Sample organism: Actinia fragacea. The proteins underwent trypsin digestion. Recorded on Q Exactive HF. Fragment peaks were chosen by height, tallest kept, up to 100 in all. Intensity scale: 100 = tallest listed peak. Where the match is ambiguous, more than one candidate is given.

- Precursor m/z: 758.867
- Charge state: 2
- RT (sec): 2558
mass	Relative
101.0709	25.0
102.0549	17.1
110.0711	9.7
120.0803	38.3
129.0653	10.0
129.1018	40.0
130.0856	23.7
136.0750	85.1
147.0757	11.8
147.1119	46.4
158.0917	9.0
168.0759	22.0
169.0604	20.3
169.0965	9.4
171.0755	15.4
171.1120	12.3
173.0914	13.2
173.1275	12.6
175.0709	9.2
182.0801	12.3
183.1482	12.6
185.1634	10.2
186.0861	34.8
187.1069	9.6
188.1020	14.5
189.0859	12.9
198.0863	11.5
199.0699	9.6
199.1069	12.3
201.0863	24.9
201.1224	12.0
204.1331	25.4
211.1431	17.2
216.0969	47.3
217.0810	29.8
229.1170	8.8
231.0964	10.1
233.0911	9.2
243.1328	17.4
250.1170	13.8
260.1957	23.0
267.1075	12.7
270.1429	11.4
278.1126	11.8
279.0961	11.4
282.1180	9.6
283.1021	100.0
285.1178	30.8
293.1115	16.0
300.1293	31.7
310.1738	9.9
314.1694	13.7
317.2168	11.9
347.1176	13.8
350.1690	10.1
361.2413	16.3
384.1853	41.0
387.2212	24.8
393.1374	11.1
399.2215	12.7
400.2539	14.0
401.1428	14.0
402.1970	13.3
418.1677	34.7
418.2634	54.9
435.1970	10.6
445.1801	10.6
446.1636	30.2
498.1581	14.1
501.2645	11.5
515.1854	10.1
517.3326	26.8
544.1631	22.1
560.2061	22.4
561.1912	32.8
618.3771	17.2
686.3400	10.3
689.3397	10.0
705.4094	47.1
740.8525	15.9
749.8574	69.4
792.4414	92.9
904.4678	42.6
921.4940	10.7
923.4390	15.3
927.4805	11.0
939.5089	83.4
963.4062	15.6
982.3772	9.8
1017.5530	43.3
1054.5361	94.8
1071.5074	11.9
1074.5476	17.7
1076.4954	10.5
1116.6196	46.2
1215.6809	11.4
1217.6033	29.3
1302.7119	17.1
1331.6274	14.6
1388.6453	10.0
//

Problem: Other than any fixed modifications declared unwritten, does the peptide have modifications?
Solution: No modification to report.

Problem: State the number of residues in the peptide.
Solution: 14 amino acid residues.

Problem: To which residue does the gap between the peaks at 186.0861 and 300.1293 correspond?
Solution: The two peaks differ by 114.0432; this matches asparagine (N), residue mass 114.0429.

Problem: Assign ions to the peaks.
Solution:
* 101.0709 = a1
* 120.0803 = imm F
* 129.1018 = y1-H2O
* 130.0856 = y1-NH3
* 136.0750 = imm Y
* 147.0757 = internal SS-CO
* 147.1119 = y1
* 158.0917 = a2
* 168.0759 = b2-H2O
* 169.0604 = b2-NH3
* 171.0755 = internal ST-H2O
* 173.1275 = internal TV-CO
* 175.0709 = internal SS
* 186.0861 = b2
* 189.0859 = internal ST
* 201.1224 = internal TV
* 250.1170 = internal NY-CO
* 260.1957 = y2
* 278.1126 = internal NY
* 279.0961 = internal YD
* 282.1180 = b3-H2O
* 283.1021 = b3-NH3
* 300.1293 = b3
* 361.2413 = y3
* 393.1374 = internal NYD
* 400.2539 = y4-H2O
* 418.2634 = y4
* 445.1801 = b4-H2O
* 446.1636 = b4-NH3
* 517.3326 = y5
* 560.2061 = b5-H2O
* 561.1912 = b5-NH3
* 618.3771 = y6
* 705.4094 = y7
* 749.8574 = prec-H2O++
* 792.4414 = y8
* 921.4940 = y9-H2O
* 939.5089 = y9
* 982.3772 = b9-H2O
* 1054.5361 = y10
* 1217.6033 = y11
* 1331.6274 = y12
* 1388.6453 = y13

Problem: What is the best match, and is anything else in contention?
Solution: QGNYDFSSTVGTIK
Chance of being right: 99%
Probably co-isolated: AELEFLQHVSTDK (2+, m/z 758.89): b2 201.0863, b3 314.1694, y6 686.3400, y8 927.4805, y9 1074.5476